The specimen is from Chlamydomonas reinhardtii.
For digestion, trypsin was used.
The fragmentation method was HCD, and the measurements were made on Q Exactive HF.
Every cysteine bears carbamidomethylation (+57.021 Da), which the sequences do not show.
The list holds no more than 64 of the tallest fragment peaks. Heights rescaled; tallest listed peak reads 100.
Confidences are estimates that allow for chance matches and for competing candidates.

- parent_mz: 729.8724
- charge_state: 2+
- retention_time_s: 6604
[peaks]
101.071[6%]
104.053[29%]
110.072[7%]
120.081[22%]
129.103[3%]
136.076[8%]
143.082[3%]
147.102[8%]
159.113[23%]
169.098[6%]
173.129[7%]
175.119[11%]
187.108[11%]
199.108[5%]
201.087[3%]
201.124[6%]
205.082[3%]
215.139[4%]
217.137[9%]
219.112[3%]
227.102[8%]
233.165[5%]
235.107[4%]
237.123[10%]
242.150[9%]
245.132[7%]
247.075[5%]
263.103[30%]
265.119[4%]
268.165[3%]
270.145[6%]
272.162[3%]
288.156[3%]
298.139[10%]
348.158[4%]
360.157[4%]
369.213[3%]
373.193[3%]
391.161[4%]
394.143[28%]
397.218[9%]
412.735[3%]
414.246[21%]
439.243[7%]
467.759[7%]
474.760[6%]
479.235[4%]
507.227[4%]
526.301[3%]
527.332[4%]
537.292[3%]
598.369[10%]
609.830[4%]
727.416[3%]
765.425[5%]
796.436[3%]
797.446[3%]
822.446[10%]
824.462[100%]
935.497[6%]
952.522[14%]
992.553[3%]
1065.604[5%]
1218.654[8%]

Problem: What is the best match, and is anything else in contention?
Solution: FDMLQPEAIPAAR, almost certain, 99%

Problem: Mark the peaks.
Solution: y1 at 175.12 | y4 at 414.25 | y5 at 527.33 | y6 at 598.37 | y7 at 727.42 | y8 at 824.46 | y8^2 at 412.74 | y9 at 952.52 | y10 at 1065.60 | b2 at 263.10 | b3 at 394.14 | b4 at 507.23 | y4-17 at 397.22 | y9-17 at 935.50 | y9-18^2 at 467.76 | a2 at 235.11 | a4 at 479.24 | internal-AA at 143.08 | internal-PA at 169.10 | internal-PE-28 at 199.11 | internal-EA at 201.09 | internal-ML-28 at 217.14 | internal-PE at 227.10 | internal-LQ at 242.15 | internal-ML at 245.13 | internal-DM at 247.08 | internal-PEA at 298.14 | internal-DML at 360.16 | internal-MLQ at 373.19 | imm Q at 101.07 | imm M at 104.05 | imm F at 120.08

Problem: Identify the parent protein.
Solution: Uncharacterized protein (CHLRE_01g001100v5, A0A2K3E4N7), residues 264 to 276.

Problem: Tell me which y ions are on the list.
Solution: y1, y4, y5, y6, y7, y8, y9 and y10.